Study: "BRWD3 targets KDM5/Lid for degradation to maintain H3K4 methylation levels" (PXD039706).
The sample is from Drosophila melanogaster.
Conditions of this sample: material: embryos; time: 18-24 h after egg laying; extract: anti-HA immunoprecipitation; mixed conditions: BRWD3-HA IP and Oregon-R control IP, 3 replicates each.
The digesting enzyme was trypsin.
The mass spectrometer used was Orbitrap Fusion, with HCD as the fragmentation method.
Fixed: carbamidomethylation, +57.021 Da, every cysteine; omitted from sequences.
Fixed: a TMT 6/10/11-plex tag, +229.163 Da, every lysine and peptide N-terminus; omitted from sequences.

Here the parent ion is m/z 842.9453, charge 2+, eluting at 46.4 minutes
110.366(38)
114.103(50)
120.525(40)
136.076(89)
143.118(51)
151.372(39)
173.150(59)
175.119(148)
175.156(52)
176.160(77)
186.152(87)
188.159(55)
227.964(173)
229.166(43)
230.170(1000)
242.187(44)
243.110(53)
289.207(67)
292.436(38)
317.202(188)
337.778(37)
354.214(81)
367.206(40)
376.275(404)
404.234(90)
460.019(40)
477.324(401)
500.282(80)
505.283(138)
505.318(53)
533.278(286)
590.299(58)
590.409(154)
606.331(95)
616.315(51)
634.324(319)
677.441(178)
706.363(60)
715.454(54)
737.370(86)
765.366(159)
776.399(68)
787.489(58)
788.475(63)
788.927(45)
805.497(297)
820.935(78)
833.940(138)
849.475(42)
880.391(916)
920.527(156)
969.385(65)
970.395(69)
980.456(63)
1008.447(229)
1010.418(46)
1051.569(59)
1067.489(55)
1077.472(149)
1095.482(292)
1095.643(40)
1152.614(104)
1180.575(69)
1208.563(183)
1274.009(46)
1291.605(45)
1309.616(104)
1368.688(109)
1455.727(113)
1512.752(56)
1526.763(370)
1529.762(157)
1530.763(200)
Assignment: SSETMDQSITK (high)
Modified residues: only the fixed ones; Precursor error: +0.3 ppm; Matched intensity: 69%; Cleavages seen: 10 of 10; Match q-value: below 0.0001; Organism: Drosophila melanogaster; Neutral mass: 1683.876 Da; Residues whose order the peaks leave open: none
Explained peaks: 230.170 [cleaved tag]; 880.391 [b6]; 376.275 [y1]; 477.324 [y2]; 634.324 [b4]; 805.497 [y5]; 1095.482 [b8]; 533.278 [b3]; 1008.447 [b7]; 317.202 [b1]; 1208.563 [b9]; 677.441 [y4]; 765.366 [b5]; 920.527 [y6]; 590.409 [y3]; 1077.472 [b8-H2O]; 505.283 [a3]; 833.940 [p-H2O++]; 1368.688 [y10]; 1309.616 [b10]; 1152.614 [y8]; 606.331 [a4]; 404.234 [b2]; 737.370 [a5]; 1180.575 [a9]; 289.207 [a1]; 788.475 [y5-NH3]; 980.456 [a7]; 1051.569 [y7]; 787.489 [y5-H2O]; 1067.489 [a8]; 616.315 [b4-H2O]; 1291.605 [b10-H2O]